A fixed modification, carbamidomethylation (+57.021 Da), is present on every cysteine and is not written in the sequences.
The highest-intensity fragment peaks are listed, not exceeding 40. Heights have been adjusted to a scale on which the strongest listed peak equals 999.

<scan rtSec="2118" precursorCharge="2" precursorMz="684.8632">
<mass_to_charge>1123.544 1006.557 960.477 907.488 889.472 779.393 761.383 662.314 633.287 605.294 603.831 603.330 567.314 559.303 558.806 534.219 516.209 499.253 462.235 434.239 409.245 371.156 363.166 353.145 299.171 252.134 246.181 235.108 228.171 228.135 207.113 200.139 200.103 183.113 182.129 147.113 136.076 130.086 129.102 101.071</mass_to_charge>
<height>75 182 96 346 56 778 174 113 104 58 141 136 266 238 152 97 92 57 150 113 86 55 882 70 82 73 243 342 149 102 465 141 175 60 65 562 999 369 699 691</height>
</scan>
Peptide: YAQVKPDGTYVK, almost certain
Mods: none; Formula: C63H97N15O19; Mass error: +2.4 ppm; Share of listed intensity explained: 94%; Protein match: Peroxisomal acyl-coenzyme A oxidase 1 (ACOX1, Q15067); Residues: 256-267; Species: Homo sapiens
Ion assignments:
136.08 immonium Y
363.17 b3
779.39 y7
129.10 y1-H2O
101.07 immonium Q
147.11 y1
207.11 a2
130.09 y1-NH3
907.49 y8
235.11 b2
567.31 y5
246.18 y2
559.30 y10-NH3++
1006.56 y9
200.10 int AQ
761.38 y7-H2O
558.81 y10-H2O++
462.24 b4
228.17 y2-H2O
603.83 y11++ isotope
200.14 int QV-CO
603.33 y11++
434.24 a4
633.29 int PDGTYV
228.14 int QV
534.22 int PDGTY
960.48 b9
409.25 y3
299.17 int AQV
1123.54 b10
889.47 y8-H2O
371.16 int PDGT

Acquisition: The specimen is from Homo sapiens. Protease for the digest: trypsin. Fragmented using HCD.